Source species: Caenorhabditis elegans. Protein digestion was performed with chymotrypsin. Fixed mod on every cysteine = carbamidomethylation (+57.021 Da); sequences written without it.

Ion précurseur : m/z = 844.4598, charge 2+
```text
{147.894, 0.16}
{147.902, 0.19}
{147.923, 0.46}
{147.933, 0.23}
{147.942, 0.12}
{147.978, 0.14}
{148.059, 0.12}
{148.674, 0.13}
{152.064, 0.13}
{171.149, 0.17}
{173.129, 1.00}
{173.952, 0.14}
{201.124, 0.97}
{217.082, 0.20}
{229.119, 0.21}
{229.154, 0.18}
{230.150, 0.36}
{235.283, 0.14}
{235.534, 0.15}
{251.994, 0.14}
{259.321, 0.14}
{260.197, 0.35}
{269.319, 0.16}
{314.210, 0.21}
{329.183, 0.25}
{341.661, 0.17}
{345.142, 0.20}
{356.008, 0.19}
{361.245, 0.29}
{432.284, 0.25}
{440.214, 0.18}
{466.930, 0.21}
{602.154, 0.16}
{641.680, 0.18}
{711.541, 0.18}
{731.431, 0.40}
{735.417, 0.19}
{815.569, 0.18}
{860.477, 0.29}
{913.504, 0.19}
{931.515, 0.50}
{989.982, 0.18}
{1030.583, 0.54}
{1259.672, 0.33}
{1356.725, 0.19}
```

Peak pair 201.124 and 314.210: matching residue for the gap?
Gap: 113.086 | Match: leucine or isoleucine (L/I) | Residue mass: 113.084

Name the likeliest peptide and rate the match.
1) SLLDTQVAEGELATKL - 99%

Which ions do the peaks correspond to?
173.129	a2
201.124	b2
1030.583	y10
931.515	y9
731.431	y7
230.150	internal TK
260.197	y2
1259.672	y12
361.245	y3
860.477	y8
432.284	y4
329.183	internal TQV
229.119	internal LD
314.210	b3
345.142	internal DTQ
217.082	internal DT
913.504	y9-18
1356.725	y13-18

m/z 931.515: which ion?
That's y9 at m/z 931.515, in other words the last 9 residues (AEGELATKL), charge 1+.

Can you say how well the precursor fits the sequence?
Calculated m/z: 844.4593; error: +0.6 ppm.

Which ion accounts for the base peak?
m/z 173.129 is due to a2, that is, the first 2 residues (SL), charge 1+, minus CO.